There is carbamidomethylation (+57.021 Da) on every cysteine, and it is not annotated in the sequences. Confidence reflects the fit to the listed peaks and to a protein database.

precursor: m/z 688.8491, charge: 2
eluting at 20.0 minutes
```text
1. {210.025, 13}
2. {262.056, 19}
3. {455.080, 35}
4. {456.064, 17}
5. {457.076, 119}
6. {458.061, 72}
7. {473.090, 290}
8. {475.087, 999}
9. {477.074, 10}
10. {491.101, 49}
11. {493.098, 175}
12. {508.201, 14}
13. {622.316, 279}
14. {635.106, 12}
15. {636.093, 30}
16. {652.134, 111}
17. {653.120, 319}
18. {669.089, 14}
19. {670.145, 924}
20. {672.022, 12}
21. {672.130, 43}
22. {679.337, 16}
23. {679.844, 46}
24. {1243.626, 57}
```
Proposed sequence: QQIQATFEQQR
Probability correct: 0.60
Neutral mass: 1375.684 Da
Peak annotations: 679.844: p-H2O++

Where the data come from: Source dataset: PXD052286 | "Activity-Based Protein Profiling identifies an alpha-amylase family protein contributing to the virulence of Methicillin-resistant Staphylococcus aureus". Species: Staphylococcus aureus. Live cells labelled with biotinylated probes (2 µM) or DMSO, lysed in RIPA, streptavidin enrichment, on-bead trypsin digestion, C18 cleanup; nanoLC C18 60 min gradient, Orbitrap Exploris 480 DDA Top20; Proteome Discoverer 2.5. Conditions of this sample: strain: USA300 JE2; material: cells; medium: tryptic soy agar with 100 mM MgCl2; time: 24 h growth; extract: streptavidin enrichment of probe-labelled proteins. Digestion of the proteins employed trypsin. Tandem mass spectra were obtained by CID.